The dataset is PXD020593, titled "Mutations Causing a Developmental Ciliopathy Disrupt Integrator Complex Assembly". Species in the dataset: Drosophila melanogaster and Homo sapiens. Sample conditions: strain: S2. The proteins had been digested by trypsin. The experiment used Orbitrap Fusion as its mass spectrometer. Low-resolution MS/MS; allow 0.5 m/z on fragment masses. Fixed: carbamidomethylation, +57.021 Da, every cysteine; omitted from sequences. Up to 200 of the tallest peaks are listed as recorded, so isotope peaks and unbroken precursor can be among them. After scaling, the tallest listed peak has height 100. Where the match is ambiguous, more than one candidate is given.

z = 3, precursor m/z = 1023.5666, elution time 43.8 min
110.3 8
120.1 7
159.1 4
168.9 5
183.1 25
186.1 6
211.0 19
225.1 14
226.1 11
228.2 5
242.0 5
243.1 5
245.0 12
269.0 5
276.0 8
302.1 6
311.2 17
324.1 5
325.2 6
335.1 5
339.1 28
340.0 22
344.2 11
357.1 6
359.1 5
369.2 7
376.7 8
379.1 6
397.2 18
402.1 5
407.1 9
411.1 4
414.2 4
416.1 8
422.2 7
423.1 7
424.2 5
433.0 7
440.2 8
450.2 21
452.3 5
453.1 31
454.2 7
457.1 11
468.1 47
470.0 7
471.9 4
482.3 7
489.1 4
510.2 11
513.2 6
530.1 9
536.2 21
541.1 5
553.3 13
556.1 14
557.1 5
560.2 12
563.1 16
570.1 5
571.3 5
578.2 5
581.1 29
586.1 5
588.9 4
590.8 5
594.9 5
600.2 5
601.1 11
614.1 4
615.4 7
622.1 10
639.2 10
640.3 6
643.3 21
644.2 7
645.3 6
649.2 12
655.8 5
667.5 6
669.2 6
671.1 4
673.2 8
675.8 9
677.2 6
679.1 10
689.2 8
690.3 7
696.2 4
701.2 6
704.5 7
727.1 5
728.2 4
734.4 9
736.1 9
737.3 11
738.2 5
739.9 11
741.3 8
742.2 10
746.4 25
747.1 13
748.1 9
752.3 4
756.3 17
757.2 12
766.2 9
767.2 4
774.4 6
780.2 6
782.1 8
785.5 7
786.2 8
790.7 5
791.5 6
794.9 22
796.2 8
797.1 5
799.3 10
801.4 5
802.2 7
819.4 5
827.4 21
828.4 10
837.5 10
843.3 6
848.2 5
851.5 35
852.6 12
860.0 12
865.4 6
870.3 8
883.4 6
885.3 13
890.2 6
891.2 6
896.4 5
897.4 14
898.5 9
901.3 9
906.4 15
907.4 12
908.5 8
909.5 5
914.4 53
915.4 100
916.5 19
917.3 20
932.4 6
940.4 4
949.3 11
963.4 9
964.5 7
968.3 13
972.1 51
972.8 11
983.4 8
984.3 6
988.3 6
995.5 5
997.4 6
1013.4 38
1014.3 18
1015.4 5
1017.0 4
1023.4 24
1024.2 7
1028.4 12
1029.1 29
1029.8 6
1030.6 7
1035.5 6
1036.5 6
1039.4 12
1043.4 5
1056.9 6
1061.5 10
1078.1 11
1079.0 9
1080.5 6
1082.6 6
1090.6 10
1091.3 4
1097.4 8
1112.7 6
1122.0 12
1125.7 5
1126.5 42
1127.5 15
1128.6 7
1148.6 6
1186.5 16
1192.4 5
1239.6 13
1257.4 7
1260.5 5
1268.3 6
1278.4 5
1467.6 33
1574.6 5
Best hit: HSFEIIHLLTGENPLQILVSAIINSGPR
Assignment confidence: very strong, 99%
Mods: none
Chemical formula: C139H226N38O40
Error: -1.3 ppm
Share of listed intensity explained: 29%
Backbone bonds with an ion: 15 of 27
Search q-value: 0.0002
From protein: Small ribosomal subunit protein uS7A (RpS5a, Q24186)
Neutral mass: 3067.678 Da
Fragment matches: 416.1 = y4, 530.1 = y5, 643.3 = y6, 756.3 = y7, 827.4 = y8, 914.4 = y9, 1013.4 = y10, 1126.5 = y11, 1239.6 = y12, 225.1 = b2, 1090.6 = b9, 689.2 = b12++, 746.4 = b13++, 794.9 = b14++, 851.5 = b15++, 915.4 = b16++, 972.1 = b17++, 1078.1 = b19++, 1122.0 = b20++, 513.2 = y5-NH3, 896.4 = y9-H2O, 897.4 = y9-NH3, 995.5 = y10-H2O, 837.5 = y16-H2O++, 906.4 = b16-H2O++, 644.2 = y6 M+1, 828.4 = y8 M+1, 898.5 = y9-NH3 M+1, 1014.3 = y10 M+1, 1127.5 = y11 M+1